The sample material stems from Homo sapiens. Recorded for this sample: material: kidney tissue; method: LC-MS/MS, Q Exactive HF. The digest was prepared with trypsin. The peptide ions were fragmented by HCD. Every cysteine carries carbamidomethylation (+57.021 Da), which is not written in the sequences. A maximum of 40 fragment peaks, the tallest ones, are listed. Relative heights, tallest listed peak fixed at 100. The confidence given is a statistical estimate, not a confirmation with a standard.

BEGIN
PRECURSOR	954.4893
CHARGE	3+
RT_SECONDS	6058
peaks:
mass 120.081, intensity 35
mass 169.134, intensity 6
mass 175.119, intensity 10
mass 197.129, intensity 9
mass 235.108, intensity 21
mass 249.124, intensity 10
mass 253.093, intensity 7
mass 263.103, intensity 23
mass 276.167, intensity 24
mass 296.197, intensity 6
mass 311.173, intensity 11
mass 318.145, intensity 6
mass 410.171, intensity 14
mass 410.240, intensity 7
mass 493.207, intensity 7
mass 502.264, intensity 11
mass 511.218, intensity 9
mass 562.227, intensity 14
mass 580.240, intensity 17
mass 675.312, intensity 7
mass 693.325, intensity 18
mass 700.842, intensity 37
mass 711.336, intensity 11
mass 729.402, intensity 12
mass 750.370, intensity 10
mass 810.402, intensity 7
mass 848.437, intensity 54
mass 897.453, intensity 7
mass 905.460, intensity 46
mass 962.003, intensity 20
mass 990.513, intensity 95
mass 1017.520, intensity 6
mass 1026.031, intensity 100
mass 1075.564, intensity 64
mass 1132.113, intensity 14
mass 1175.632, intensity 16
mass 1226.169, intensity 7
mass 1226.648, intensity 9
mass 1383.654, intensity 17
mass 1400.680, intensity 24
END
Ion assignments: 120.081 [imm(F)], 169.134 [int. PV-CO], 175.119 [y1], 197.129 [int. PV], 235.108 [a2], 249.124 [int. FT], 263.103 [b2], 276.167 [y2], 296.197 [int. PVV], 311.173 [int. NPV], 410.171 [b3], 410.240 [int. NPVV], 493.207 [b4-H2O], 502.264 [y4], 511.218 [b4], 580.240 [b5-H2O], 693.325 [b6-H2O], 700.842 [y13^2], 711.336 [b6], 729.402 [y6], 750.370 [y14^2], 810.402 [b7], 848.437 [y16^2], 905.460 [y17^2], 962.003 [y18^2], 990.513 [y19^2], 1017.520 [y20-NH3^2], 1026.031 [y20^2], 1075.564 [y21^2], 1132.113 [y22^2], 1175.632 [y23^2], 1383.654 [y13-NH3], 1400.680 [y13]
Ranked matches:
* DFFTSLVAGINPVVPGETSAEARPETR with an M+1 precursor (prob. 0.90)
PTMs: none
Chemical formula: C126H198N34O42
Calculated mass: 2859.4403 Da
From protein: Autophagy-related protein 2 homolog A (ATG2A, Q2TAZ0)
Protein positions: 1599-1625
Species: Homo sapiens
Observed mass: 2860.446 Da (M+1 peak)
Residues whose order the peaks leave open: D1-F2, P12-V13, P15-E21, A22-R23, P24-E25